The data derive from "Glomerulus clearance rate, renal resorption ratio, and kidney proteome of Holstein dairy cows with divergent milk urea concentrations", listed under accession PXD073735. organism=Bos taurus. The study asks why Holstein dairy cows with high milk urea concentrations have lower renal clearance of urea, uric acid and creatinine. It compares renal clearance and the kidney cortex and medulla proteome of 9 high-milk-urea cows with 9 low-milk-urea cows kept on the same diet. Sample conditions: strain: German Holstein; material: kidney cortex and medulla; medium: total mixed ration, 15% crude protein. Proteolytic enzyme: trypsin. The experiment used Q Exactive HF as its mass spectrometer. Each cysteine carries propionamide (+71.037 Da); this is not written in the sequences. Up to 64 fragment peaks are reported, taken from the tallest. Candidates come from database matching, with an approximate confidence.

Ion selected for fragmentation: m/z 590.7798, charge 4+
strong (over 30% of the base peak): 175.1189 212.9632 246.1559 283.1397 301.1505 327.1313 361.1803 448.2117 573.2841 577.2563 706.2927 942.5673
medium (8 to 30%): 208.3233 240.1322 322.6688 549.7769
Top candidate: ATQVGEKPAKDESANQEESDAR, probability 0.90
Molecular formula: C94H154N30O41 | Theoretical neutral mass: 2359.0888 Da | Share of listed intensity explained: 60% | Backbone bonds with an ion: 7 of 21 | Protein: Vasodilator-stimulated phosphoprotein (VASP, Q2TA49) | Neutral mass: 2359.090 Da
Peak labels: 175.1189 = y(1)+ | 246.1559 = y(2)+ | 283.1397 = b(3)-H2O+ | 301.1505 = b(3)+ | 361.1803 = y(3)+ | 448.2117 = y(4)+ | 577.2563 = y(5)+ | 706.2927 = y(6)+